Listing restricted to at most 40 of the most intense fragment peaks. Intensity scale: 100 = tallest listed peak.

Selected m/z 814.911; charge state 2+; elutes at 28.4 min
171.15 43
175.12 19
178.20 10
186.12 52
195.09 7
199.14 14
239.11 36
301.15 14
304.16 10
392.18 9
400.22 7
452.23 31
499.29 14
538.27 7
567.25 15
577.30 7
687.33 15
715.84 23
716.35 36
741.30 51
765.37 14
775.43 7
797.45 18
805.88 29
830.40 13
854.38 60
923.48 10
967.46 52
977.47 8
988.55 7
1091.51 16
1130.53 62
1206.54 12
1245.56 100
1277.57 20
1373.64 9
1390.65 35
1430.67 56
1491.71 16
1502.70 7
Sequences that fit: {"VVGKDYLLC(pam)DYNR": "probable, 90%"}
Chemical formula: C72H113N19O22S
Monoisotopic mass: 1627.8028 Da
Share of listed intensity explained: 72%
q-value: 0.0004
Taxon: Homo sapiens
Precursor neutral mass: 1627.807 Da
Order taken from the database: Y11-N12
Labelled peaks: a(2) 171.15; y(1) 175.12; internal GK 186.12; b(2) 199.14; internal GKD 301.15; internal DYL 392.18; y(3) 452.23; b(5) 499.29; y(4) 567.25; y(10) 2+ 687.33; y(11) 2+ 715.84; y(11) 2+ 13C 716.35; y(5) 741.30; y(12) 2+ 765.37; b(7) 775.43; y(6) 854.38; y(7) 967.46; y(8) 1130.53; y(9) 1245.56; y(10) 1373.64; y(11) 1430.67

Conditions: The biological source of the sample is Homo sapiens. Proteins were digested with trypsin. Mass spectrometer: Orbitrap Fusion Lumos. Fragmentation method: HCD.